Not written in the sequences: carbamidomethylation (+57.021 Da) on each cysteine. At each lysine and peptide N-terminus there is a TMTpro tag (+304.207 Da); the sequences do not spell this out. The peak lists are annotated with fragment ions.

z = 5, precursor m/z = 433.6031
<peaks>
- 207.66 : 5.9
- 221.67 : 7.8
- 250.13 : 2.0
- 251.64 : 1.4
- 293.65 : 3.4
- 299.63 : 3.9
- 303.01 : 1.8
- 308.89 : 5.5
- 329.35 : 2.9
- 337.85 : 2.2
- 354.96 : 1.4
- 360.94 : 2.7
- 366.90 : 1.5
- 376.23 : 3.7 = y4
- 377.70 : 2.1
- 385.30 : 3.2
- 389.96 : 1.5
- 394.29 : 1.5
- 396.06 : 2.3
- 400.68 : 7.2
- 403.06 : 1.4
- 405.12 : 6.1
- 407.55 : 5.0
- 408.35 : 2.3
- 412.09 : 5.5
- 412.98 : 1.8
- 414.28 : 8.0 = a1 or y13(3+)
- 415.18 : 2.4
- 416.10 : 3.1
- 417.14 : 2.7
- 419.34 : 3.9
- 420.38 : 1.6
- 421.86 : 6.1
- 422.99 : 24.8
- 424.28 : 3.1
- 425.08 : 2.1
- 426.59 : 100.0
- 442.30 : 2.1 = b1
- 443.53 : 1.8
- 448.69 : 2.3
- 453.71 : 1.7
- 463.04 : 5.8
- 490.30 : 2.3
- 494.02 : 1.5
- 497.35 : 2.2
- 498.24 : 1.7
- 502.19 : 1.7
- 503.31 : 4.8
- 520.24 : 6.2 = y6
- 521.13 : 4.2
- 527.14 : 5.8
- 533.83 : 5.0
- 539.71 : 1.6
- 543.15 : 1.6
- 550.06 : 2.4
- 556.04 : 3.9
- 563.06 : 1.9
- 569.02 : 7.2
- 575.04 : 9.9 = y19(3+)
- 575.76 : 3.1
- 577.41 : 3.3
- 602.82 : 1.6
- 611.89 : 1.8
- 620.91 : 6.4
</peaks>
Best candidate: HGSGSGHSSSHGQHGSGSGR
ID confidence: high
Formula: C78[13C]7H131N33[15N]2O32
Calculated mass: 2162.9875 Da
Precursor mass error: -3.9 ppm
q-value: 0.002
Precursor neutral mass: 2162.979 Da

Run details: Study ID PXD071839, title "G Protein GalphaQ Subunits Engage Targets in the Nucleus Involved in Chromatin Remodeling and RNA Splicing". The sample was obtained from Homo sapiens. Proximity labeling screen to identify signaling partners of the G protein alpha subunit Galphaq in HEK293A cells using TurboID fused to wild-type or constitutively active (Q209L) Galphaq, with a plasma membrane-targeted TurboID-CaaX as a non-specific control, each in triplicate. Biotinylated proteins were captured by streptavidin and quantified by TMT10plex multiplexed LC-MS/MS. The sample: strain: HEK293A; material: cells; extract: streptavidin pulldown of biotinylated proteins; multiplexed conditions: Galphaq(Q209L)-TurboID, Galphaq(wild type)-TurboID, TurboID-CaaX control. Proteolysis was carried out with trypsin. Setup: Orbitrap Fusion, CID. Fragment masses are of low resolution, good to about 0.5 m/z.